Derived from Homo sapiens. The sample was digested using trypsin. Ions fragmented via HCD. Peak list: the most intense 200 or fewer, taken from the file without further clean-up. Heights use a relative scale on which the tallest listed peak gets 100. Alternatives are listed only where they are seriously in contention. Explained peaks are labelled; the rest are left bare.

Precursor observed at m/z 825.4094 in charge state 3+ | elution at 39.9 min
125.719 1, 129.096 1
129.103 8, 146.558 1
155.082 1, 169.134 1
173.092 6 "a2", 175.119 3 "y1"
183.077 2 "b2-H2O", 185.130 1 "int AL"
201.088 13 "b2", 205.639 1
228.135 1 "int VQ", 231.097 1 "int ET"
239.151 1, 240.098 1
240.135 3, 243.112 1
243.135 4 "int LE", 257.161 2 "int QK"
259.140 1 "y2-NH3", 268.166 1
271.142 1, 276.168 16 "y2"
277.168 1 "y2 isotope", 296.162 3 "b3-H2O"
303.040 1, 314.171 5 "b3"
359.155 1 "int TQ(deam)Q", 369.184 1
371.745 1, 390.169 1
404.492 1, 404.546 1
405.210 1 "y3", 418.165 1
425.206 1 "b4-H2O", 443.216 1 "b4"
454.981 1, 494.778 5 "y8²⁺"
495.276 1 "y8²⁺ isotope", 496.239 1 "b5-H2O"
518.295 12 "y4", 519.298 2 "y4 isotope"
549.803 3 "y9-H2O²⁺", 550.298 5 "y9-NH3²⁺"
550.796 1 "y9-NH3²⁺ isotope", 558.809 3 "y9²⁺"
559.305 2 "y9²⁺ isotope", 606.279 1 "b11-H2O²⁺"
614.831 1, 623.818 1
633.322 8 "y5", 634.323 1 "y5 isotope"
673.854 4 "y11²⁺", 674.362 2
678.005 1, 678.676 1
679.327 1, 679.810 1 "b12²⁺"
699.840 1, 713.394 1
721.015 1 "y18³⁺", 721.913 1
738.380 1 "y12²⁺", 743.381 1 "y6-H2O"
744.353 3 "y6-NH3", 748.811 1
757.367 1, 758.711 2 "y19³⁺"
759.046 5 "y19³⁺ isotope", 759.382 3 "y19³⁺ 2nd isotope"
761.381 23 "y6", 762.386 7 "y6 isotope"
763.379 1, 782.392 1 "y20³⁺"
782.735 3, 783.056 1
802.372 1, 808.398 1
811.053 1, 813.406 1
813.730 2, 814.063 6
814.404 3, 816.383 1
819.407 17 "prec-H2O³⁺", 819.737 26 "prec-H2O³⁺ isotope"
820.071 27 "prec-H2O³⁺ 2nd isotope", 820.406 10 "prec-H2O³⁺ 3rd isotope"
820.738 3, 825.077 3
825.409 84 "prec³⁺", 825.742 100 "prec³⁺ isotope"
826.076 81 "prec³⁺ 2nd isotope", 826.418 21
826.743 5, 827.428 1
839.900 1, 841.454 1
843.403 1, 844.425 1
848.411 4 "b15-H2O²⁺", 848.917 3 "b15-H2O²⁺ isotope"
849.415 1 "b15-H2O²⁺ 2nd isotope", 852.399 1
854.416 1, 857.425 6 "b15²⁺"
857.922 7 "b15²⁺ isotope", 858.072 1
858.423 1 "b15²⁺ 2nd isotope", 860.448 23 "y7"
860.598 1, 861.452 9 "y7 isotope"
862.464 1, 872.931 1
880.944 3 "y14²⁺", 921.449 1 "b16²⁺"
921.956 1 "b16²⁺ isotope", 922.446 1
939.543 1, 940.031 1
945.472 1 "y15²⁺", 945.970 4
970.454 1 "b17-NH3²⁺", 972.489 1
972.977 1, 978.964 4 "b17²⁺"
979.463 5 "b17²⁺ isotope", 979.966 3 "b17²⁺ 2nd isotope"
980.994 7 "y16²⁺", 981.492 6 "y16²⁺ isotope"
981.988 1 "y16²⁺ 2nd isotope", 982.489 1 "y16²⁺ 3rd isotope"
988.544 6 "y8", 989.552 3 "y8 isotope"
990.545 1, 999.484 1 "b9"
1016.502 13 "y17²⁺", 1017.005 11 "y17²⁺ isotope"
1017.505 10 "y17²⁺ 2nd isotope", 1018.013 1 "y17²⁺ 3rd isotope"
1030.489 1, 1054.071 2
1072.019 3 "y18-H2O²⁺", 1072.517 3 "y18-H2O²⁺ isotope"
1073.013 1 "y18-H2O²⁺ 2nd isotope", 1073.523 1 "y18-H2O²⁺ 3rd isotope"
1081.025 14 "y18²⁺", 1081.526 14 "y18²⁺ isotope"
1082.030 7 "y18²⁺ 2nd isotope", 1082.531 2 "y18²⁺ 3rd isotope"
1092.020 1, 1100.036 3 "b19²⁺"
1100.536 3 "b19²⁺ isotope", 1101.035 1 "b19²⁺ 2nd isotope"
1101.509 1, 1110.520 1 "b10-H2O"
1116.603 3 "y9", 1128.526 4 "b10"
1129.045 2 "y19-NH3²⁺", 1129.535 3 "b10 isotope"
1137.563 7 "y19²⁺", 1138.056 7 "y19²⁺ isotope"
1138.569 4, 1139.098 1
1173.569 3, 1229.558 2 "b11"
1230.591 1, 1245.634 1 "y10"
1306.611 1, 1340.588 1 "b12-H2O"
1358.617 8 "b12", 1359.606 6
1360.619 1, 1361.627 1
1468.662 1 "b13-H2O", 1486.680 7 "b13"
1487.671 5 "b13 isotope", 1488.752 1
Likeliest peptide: EALEAAEREETQ(deam)QKVQDLETR
Estimated probability: 99%
Mods: deamidation on Q12; Molecular formula: C101H168N30O42; Calculated monoisotopic mass: 2473.1932 Da; Mass error: +5.3 ppm; Protein: Homer protein homolog 3 (HOMER3, Q9NSC5); Position in protein: 283-303; Organism: Homo sapiens; Order taken from the database: R8-E9